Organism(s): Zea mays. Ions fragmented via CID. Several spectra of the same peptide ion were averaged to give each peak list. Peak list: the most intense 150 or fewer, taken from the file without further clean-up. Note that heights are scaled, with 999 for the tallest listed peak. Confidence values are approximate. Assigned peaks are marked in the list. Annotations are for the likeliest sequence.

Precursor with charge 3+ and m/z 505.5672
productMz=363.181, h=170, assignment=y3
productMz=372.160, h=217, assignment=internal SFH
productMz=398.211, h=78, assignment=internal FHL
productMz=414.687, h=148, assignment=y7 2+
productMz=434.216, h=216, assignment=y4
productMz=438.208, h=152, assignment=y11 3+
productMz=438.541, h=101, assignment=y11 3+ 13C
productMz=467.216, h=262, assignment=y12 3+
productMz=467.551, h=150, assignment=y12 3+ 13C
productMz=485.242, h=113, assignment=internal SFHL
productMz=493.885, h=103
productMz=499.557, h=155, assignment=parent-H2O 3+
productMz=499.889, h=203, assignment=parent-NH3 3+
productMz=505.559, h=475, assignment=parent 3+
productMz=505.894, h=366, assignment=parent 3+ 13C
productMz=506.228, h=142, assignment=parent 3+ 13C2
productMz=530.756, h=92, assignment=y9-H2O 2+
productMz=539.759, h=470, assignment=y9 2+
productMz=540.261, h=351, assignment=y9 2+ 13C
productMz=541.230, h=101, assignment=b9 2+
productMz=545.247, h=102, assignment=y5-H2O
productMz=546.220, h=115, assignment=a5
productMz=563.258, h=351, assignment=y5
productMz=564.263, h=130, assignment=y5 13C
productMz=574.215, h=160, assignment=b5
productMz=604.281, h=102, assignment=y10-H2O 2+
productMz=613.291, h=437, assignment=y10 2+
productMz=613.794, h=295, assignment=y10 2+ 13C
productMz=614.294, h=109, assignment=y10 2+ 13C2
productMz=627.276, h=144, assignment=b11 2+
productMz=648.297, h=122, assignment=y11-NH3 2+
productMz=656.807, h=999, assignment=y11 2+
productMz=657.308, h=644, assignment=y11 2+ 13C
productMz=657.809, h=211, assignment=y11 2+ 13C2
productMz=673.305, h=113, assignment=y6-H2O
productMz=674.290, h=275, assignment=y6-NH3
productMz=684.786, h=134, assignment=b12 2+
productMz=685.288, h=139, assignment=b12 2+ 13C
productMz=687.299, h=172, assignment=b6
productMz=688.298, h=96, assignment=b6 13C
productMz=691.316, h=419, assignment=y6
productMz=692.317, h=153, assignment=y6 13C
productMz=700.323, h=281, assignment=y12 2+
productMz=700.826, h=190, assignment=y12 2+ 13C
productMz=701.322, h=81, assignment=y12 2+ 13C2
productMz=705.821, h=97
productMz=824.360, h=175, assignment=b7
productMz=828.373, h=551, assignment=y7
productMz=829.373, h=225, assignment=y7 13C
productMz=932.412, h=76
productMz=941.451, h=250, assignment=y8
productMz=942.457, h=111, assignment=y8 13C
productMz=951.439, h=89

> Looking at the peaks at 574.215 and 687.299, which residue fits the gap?
The peaks are 113.084 apart, matching leucine or isoleucine (L/I) with residue mass 113.084.

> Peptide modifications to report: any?
Nope.

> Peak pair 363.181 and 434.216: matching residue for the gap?
The gap equals 71.035 and corresponds to alanine (A), which has a residue mass of 71.037.

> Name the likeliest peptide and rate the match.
{"DSSFHLHQEATDK": "very strong"}